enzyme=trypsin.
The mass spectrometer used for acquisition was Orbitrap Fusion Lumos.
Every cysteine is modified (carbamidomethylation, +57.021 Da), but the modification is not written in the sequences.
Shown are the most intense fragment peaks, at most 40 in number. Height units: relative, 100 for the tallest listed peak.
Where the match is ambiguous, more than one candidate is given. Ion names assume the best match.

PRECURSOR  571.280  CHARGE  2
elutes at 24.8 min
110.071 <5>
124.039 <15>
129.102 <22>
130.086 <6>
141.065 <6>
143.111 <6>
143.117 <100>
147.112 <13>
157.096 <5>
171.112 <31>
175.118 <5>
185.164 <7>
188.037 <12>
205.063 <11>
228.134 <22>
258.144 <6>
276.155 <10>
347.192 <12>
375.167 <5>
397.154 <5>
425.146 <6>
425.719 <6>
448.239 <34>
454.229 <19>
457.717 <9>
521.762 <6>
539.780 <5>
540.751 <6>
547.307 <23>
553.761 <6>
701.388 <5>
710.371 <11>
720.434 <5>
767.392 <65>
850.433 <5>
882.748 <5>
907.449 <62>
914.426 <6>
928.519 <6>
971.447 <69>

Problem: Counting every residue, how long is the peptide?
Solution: Residue count: 11.

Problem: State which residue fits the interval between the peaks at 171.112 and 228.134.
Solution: The match is glycine (G): gap 57.022, residue mass 57.021.

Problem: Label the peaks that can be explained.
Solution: 147.112 is y1, 276.155 is y2, 347.192 is y3, 448.239 is y4, 547.307 is y5, 710.371 is y6, 767.392 is y7, 914.426 is y8, 457.717 is y8++, 971.447 is y9, 171.112 is b2, 228.134 is b3, 375.167 is b4, 129.102 is y1-H2O, 130.086 is y1-NH3, 258.144 is y2-H2O, 850.433 is y8-CH4SO, 425.719 is y8-CH4SO++, 907.449 is y9-CH4SO, 143.117 is a2, 157.096 is int. VG, 205.063 is int. GM[+15.9949], 425.146 is int. GM[+15.9949]GY

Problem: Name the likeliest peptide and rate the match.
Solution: AVGM[+15.9949]GYVTAEK - firm

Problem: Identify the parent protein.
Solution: Aminomethyltransferase (gcvT, A5FBH2), residues 331 to 341.